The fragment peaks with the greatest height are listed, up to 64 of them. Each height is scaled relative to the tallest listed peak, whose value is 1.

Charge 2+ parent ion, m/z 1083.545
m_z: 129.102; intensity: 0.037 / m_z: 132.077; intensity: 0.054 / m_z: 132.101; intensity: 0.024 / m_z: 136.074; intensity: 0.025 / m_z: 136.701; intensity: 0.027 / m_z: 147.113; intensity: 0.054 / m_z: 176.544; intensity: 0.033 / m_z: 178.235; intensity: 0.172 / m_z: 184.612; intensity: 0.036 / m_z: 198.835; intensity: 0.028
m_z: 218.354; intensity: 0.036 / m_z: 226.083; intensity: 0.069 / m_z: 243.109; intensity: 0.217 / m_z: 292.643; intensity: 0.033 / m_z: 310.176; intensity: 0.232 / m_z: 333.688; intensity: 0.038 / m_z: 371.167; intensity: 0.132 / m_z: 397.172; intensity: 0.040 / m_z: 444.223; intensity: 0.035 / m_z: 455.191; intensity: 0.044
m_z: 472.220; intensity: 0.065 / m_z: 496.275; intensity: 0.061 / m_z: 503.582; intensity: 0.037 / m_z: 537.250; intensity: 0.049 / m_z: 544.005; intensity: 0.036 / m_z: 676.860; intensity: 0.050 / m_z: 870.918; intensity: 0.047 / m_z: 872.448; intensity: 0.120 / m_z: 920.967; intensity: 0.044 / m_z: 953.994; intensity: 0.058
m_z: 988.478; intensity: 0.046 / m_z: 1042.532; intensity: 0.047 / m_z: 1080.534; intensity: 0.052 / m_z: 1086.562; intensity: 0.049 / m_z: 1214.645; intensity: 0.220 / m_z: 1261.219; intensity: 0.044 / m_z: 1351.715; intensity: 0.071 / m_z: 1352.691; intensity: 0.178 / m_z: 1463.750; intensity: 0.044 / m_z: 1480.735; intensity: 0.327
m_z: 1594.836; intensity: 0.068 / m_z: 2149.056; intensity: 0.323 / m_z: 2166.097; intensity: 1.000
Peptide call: NQQTTIEHKVDTFQSVYK
Probability: 99%
Alternatives: none found
Share of listed intensity explained: 43%
Bond coverage: 11 of 17
From protein: Small ribosomal subunit protein eS7 (RpS7, Q962S0)
Position in protein: 157-174
Protein's organism: Spodoptera frugiperda
Measured neutral mass: 2165.075 Da
Order not shown by the fragments: N1-Q2, T5-I6, V10-D11, T12-Q14, S15-V16
Ion assignments: 147.113 y(1), 310.176 y(2), 496.275 y(4), 872.448 y(7), 1086.562 y(9), 1214.645 y(10), 1351.715 y(11), 1480.735 y(12), 243.109 b(2), 371.167 b(3), 472.220 b(4), 1080.534 b(9), 129.102 y(1)-H2O, 953.994 y(16)-NH3^2, 226.083 b(2)-NH3, 455.191 b(4)-NH3, 870.918 b(15)-NH3^2, 444.223 a(4), 136.074 imm(Y)

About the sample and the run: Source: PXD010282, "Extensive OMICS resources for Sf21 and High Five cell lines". The study's record names Spodoptera frugiperda and Trichoplusia ni. Cleaved with trypsin. Where isotope peaks gave a fragment's charge, it was converted to its singly charged m/z.